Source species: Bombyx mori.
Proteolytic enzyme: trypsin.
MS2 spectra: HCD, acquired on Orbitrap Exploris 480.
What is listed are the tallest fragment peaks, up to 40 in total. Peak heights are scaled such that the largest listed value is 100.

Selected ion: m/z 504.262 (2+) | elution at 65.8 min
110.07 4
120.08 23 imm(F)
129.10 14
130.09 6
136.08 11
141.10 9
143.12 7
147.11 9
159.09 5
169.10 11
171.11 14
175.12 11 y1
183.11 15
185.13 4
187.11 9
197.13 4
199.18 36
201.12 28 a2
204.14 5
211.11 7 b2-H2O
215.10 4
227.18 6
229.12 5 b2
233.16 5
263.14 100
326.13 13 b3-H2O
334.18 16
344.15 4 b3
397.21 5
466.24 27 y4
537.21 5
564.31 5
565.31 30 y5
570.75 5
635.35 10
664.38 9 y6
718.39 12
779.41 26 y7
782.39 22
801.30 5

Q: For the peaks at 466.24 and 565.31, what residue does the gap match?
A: That is a gap of 99.07, so it matches valine (V) (residue mass 99.07).

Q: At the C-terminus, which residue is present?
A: Arginine, symbol R.

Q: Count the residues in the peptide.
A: The peptide is 9 residues long.

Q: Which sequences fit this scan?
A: EVDVVGSFR 0.99